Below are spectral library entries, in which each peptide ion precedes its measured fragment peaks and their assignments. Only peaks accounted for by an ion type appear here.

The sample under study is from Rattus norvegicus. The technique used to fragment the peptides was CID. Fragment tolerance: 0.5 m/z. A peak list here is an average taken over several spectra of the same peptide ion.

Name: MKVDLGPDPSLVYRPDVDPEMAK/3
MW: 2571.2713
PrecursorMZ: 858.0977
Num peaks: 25
349.30 54 y3
359.30 54 b3
474.30 67 b4
575.30 895 y5
576.30 221 y5 iso1
587.30 150 b5
588.40 50 b5 iso1
644.40 159 b6
645.40 43 b6 iso1
786.60 45 b14^2
789.50 77 y7
790.50 41 y7 iso1
814.70 102 y22^3
828.40 45 a8
838.60 103 b8-18
892.40 59 b16^2
965.20 440 y17^2
990.70 85 b18-18^2
993.70 699 y18^2
999.70 999 b18^2
1050.30 288 y19^2
1107.80 296 y20^2
1112.90 108 b20^2
1157.30 396 y21^2
1213.70 71 b22^2
Reliability: firm

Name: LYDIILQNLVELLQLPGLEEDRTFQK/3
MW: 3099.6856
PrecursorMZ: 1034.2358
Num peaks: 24
392.40 76 b3
618.30 110 b5
660.50 392 y11^2
716.90 293 y12^2
731.40 75 b6
781.10 229 y13^2
837.50 193 y14^2
859.50 87 b7
894.20 137 y15^2
923.50 99 y7
958.70 189 y16^2
968.50 81 b17^2
1008.00 283 y17^2
1064.80 122 y18^2
1086.40 54 b9
1121.70 596 y19^2
1185.80 381 y20^2 or b10
1242.30 999 y21^2
1296.80 63 b11-18
1299.00 767 y22^2
1319.60 57 y11
1355.70 203 y23^2
1413.10 290 y24^2
1413.70 142 b24^2
Reliability: firm